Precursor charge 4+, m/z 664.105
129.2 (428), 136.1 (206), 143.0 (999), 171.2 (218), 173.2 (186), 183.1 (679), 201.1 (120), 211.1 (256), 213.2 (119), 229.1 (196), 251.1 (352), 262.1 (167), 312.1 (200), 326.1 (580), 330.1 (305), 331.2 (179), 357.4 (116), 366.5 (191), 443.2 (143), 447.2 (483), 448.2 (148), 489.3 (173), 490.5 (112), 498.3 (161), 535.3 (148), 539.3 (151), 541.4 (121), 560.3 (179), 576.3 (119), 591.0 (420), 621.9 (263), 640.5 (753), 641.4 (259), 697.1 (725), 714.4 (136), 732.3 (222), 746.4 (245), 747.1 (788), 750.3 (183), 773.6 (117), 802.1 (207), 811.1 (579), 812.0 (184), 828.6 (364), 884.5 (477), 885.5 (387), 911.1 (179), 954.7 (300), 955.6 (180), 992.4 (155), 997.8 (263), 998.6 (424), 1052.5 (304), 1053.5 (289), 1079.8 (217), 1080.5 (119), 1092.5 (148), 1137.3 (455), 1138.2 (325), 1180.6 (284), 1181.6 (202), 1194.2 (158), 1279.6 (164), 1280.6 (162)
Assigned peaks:
* 262.1 = y2
* 447.2 = y4
* 560.3 = y5
* 1052.5 = y9
* 1180.6 = y10
* 591.0 = y10^2+
* 1279.6 = y11
* 640.5 = y11^2+
* 697.1 = y12^2+
* 498.3 = y13^3+
* 811.1 = y14^2+
* 911.1 = y16^2+
* 954.7 = y17^2+
* 997.8 = y18^2+
* 1079.8 = y19^2+
* 1137.3 = y20^2+
* 828.6 = y22^3+
* 171.2 = b2
* 129.2 = y1-H2O
* 143.0 = a2
* 746.4 = b7 or y13^2+
* 136.1 = imm. Y
* 448.2 = y4 isotope
* 1181.6 = y10 isotope
* 1280.6 = y11 isotope
Candidate sequences: {"GIPLDYSSSLEVIVKDFETIGKDK": "99%"}
Monoisotopic mass: 2652.3898 Da
Share of listed intensity explained: 48%
Residues whose order the peaks leave open: G1-I2, P3-L4, S9-L10, D16-T19, G21-K22, D23-K24

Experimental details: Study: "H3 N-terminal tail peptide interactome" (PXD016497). Sample organism: Xenopus laevis. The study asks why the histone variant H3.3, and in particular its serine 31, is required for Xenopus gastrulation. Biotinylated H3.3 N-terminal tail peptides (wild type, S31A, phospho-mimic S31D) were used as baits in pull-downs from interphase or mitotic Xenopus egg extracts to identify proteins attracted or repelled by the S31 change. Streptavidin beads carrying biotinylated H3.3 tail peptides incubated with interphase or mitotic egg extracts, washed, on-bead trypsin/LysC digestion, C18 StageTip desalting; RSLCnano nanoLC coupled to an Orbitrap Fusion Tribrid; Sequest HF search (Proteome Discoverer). Sample details: material: egg extract; extract: biotinylated H3.3 N-terminal tail peptide pull-down, streptavidin beads. enzyme=trypsin. Method used for fragmentation: HCD. Low-resolution MS/MS; allow 0.5 m/z on fragment masses.